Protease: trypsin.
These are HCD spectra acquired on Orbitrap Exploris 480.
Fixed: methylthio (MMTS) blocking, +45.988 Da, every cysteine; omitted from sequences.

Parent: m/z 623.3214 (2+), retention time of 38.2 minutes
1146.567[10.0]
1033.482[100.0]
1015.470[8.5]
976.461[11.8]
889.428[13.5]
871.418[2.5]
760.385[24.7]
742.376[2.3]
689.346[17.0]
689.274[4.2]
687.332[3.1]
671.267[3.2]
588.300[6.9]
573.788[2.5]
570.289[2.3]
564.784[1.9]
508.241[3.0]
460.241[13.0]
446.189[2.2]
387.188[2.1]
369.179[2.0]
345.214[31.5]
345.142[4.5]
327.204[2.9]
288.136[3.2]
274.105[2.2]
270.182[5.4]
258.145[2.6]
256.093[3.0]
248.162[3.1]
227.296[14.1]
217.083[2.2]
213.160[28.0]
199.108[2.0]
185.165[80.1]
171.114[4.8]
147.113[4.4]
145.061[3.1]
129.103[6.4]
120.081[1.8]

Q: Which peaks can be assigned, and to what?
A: 147.113 y1 +K, 248.162 y2 +T, 345.214 y3 +P, 460.241 y4 +D, 588.300 y5 +Q, 689.346 y6 +T, 760.385 y7 +A, 889.428 y8 +E, 976.461 y9 +S, 1033.482 y10 +G, 1146.567 y11 +L, 573.788 y11(2+), 213.160 b2 +VL, 270.182 b3 +G, 129.103 y1-H2O, 327.204 y3-H2O, 570.289 y5-H2O, 742.376 y7-H2O, 871.418 y8-H2O, 1015.470 y10-H2O, 508.241 y10-H2O(2+), 564.784 y11-H2O(2+), 185.165 a2, 145.061 int GS, 171.114 int LG, 199.108 int PT, 217.083 int SE, 256.093 int GSE-H2O, 258.145 int LGS, 274.105 int GSE, 345.142 int TQD, 387.188 int LGSE

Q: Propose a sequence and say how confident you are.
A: VLGSEATQDPTK
Probability: 0.99